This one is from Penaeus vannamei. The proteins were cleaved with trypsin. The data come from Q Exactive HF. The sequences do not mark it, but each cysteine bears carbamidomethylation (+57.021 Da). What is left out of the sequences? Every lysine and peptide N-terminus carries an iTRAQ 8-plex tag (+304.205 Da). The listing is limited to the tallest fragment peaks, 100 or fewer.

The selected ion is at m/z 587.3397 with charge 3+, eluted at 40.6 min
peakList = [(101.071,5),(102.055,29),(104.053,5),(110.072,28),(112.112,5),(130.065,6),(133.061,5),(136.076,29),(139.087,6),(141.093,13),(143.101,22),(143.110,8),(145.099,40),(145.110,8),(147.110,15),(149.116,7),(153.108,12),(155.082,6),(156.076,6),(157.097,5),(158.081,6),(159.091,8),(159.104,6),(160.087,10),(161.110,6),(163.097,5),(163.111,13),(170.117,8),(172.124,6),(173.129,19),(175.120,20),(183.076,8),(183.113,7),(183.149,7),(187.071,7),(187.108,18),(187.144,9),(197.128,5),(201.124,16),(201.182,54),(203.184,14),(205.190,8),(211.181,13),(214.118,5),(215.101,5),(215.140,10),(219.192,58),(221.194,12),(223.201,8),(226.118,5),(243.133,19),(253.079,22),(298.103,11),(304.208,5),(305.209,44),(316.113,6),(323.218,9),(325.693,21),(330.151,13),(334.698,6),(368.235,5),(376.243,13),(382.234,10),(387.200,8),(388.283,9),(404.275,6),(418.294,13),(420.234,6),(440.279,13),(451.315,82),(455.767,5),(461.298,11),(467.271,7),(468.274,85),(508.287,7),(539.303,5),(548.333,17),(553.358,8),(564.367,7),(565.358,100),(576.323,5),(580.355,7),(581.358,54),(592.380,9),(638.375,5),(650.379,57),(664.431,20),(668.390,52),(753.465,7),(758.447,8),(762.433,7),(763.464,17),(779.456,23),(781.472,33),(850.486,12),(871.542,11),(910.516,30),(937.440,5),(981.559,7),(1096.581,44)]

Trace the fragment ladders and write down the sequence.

With m/z 587.3397 and charge 3+, the precursor has a neutral mass of 1758.997 Da.

y series, read from the C-terminus, beginning at water plus a proton (19.018):
y1 451.315: +432.297 = K(+304.21)
y2 565.358: +114.043 = N
y3 664.431: +99.073 = V
y4 779.456: +115.025 = D
y5 850.486: +71.030 = A
What is left from the last y ion to MH+: 909.52 = an open gap

b fragments, read from the N-terminus, starting with one proton (1.007):
b1 468.274: +467.267 = Y with the terminal +304.21
b2 581.358: +113.084 = L/I
b3 668.390: +87.032 = S
b4 781.472: +113.082 = L/I
b5 910.516: +129.044 = E
b6 981.559: +71.043 = A
b7 1096.581: +115.022 = D
Step from the final b ion to the whole peptide (MH+ - H2O): 645.41 = an open gap

We match the spectrum to YISLEADVNK, calculated mass 1758.998 Da. The steps do not tell L from I, so the letters chosen there are not shown by the ladders.

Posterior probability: 0.99
Fragment ions:
102.055 immonium E
136.076 immonium Y
173.129 IS-CO internal
183.113 IS-H2O internal
187.071 AD internal
187.108 DV-CO internal
201.124 IS internal
214.118 VN internal
215.101 DV internal
215.140 LE-CO internal
243.133 LE internal
298.103 EAD-H2O internal
305.209 whole tag
316.113 EAD internal
440.279 a1
451.315 y1
468.274 b1
548.333 y2-NH3
553.358 a2
565.358 y2
581.358 b2
650.379 b3-H2O
664.431 y3
668.390 b3
762.433 y4-NH3
763.464 b4-H2O
779.456 y4
781.472 b4
850.486 y5
910.516 b5
981.559 b6
1096.581 b7